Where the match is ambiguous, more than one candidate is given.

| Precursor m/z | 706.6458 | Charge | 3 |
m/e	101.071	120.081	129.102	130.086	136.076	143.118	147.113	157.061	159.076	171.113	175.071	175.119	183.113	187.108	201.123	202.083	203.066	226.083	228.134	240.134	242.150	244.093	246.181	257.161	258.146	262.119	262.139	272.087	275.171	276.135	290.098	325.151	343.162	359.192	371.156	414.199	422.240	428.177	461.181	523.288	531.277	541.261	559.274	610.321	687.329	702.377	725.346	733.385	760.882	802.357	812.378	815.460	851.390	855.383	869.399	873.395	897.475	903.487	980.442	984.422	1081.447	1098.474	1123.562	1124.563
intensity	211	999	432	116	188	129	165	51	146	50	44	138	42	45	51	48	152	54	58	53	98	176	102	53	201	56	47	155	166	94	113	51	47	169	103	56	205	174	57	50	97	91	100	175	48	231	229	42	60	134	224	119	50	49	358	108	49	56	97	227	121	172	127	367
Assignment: SN[Deamidated]SVGIQDAFNDGSDSTFQK
Match confidence: 95%
PTMs: deamidation on N2 | Precursor error: -1.4 ppm | Explained intensity: 72% | Backbone bonds with an ion: 16 of 19 | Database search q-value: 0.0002 | Protein: AT-rich interactive domain-containing protein 1A (ARID1A, O14497) | Species: Homo sapiens | Neutral mass: 2116.916 Da | Residues the ladder does not order: S1-N2, V4-I6
Fragment ions:
- 101.071: imm Q
- 120.081: imm F
- 129.102: y1-H2O
- 130.086: y1-NH3
- 143.118: internal-GI-CO
- 147.113: y1
- 171.113: internal-GI
- 175.071: a2
- 187.108: internal-SV
- 203.066: b2
- 242.150: internal-IQ
- 244.093: internal-QD
- 257.161: y2-H2O
- 258.146: y2-NH3
- 262.119: internal-FN
- 272.087: b3-H2O
- 275.171: y2
- 276.135: internal-FQ
- 290.098: b3
- 371.156: b4-H2O
- 414.199: internal-GIQD
- 422.240: y3
- 428.177: b5-H2O
- 523.288: y4
- 531.277: a6
- 541.261: b6-H2O
- 559.274: b6
- 610.321: y5
- 687.329: b7
- 725.346: y6
- 802.357: b8
- 812.378: y7
- 851.390: y8-H2O
- 855.383: b9-H2O
- 869.399: y8
- 873.395: b9
- 984.422: y9
- 1081.447: y10-NH3
- 1098.474: y10

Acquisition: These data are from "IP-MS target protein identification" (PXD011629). Experimental condition: material: SDS-PAGE gel band of immunoprecipitate; treatment: immunoprecipitation with monoclonal antibody; extract: antibody pull-down, in-gel digest. The proteins were cleaved with trypsin. These are HCD spectra.